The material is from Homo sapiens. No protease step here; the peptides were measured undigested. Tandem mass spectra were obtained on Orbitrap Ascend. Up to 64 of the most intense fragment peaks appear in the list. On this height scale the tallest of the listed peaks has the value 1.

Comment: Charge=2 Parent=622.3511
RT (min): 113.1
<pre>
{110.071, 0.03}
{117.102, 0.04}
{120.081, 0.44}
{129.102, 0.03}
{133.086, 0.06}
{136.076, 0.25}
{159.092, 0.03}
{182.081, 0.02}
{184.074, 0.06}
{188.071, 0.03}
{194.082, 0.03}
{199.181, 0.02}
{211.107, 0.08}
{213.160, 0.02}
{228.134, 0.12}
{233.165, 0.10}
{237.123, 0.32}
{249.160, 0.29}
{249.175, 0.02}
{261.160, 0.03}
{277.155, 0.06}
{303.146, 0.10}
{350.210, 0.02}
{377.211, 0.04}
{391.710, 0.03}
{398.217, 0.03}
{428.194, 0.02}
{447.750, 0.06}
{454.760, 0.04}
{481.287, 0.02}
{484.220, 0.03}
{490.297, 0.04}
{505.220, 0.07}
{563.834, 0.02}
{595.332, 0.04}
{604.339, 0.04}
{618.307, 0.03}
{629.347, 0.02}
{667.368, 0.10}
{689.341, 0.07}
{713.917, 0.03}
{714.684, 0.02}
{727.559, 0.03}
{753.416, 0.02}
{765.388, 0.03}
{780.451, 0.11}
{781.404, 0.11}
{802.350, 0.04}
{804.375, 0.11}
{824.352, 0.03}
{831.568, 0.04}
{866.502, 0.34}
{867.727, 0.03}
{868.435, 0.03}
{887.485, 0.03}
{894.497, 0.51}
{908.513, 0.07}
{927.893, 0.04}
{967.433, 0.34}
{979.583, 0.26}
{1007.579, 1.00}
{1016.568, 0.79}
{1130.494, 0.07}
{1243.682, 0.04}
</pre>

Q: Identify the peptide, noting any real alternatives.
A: VQPRNWLLFA 0.99

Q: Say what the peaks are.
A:
237.123	y2
350.210	y3
1016.568	y8
228.134	b2
481.287	b4
595.332	b5
781.404	b6
894.497	b7
447.750	b7++
1007.579	b8
211.107	b2-NH3
753.416	a6
866.502	a7
979.583	a8
233.165	internal LF-CO
261.160	internal LF
667.368	internal PRNWL
780.451	internal PRNWLL
120.081	immonium F
159.092	immonium W